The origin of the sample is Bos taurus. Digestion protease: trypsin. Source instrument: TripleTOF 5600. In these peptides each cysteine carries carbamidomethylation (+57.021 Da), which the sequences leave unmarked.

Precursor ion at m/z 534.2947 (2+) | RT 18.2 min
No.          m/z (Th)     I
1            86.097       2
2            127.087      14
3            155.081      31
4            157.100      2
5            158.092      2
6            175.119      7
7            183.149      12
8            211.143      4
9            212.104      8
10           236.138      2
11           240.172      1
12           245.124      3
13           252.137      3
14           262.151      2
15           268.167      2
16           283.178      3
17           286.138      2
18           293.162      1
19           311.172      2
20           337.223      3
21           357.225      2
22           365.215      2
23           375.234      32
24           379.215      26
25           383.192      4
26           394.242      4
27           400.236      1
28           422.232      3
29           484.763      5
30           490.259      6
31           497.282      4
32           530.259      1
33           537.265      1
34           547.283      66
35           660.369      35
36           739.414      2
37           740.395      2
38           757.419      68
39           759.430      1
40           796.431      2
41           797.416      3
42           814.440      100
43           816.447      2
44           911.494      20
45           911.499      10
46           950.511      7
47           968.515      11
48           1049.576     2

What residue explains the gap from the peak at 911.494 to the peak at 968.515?
Gap 57.021: glycine (G), residue mass 57.021.

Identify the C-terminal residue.
Arginine (R).

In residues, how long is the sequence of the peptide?
11 residues.

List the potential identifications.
{"VGPGPLGDLSR": "firm"}

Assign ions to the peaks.
86.097 [immonium L/I], 127.087 [internal GP-CO], 155.081 [internal GP], 158.092 [y1-NH3+], 175.119 [y1+], 183.149 [internal PL-CO], 211.143 [internal PL], 212.104 [internal GPG], 236.138 [b3-H2O+], 245.124 [y2-NH3+], 252.137 [internal PGP], 262.151 [y2+], 268.167 [internal GPL], 283.178 [a4+], 286.138 [internal LGD], 293.162 [b4-H2O+], 311.172 [b4+], 357.225 [y3-H2O+], 365.215 [internal PGPL], 375.234 [y3+], 379.215 [y7++], 383.192 [internal PLGD], 484.763 [y10++], 490.259 [y4+], 530.259 [y5-NH3+], 537.265 [internal PGPLGD], 547.283 [y5+], 660.369 [y6+], 739.414 [y7-H2O+], 740.395 [y7-NH3+], 757.419 [y7+], 796.431 [y8-H2O+], 797.416 [y8-NH3+], 814.440 [y8+], 911.494 [y9+], 950.511 [y10-H2O+], 968.515 [y10+]

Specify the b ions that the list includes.
b4.

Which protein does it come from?
Gap junction protein (GJA8, F1MHI7), residues 311 to 321.